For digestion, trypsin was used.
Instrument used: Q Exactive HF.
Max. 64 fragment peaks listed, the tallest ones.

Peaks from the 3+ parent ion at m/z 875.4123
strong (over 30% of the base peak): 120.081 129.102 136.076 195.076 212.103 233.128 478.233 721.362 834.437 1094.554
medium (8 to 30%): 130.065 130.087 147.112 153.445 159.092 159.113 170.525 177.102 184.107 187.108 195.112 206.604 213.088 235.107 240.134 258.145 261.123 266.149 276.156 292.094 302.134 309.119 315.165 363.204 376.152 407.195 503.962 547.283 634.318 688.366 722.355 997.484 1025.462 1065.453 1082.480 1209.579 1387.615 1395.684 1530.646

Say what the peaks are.
120.081 (Imm-F), 478.233 (y4), 1094.554 (y10), 136.076 (Imm-Y), 721.362 (y7), 129.102 (y1-H2O), 233.128 (int. PY-CO), 834.437 (y8), 195.076 (b2-NH3), 212.103 (b2), 159.092 (Imm-W), 261.123 (int. PY), 634.318 (y6), 1082.480 (b10), 407.195 (y3), 235.107 (int. FS), 159.113 (int. SV-CO), 315.165 (int. SGVA), 276.156 (y2), 187.108 (int. SV), 147.112 (y1), 258.145 (y2-H2O), 1209.579 (y11), 376.152 (int. DPY), 302.134 (int. SVD), 184.107 (a2), 213.088 (int. DP), 1395.684 (y13), 130.087 (y1-NH3), 1065.453 (b10-NH3), 309.119 (b3-NH3), 1025.462 (b9)

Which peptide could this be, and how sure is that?
NPNGGRNWEGFSVDPYLSGVAMEK (0.99)

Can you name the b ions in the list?
b2, b9 and b10.

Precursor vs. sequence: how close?
Using the theoretical m/z of 875.4115, one obtains an error of +1.0 ppm.

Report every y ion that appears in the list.
y1, y2, y3, y4, y6, y7, y8, y10, y11 and y13.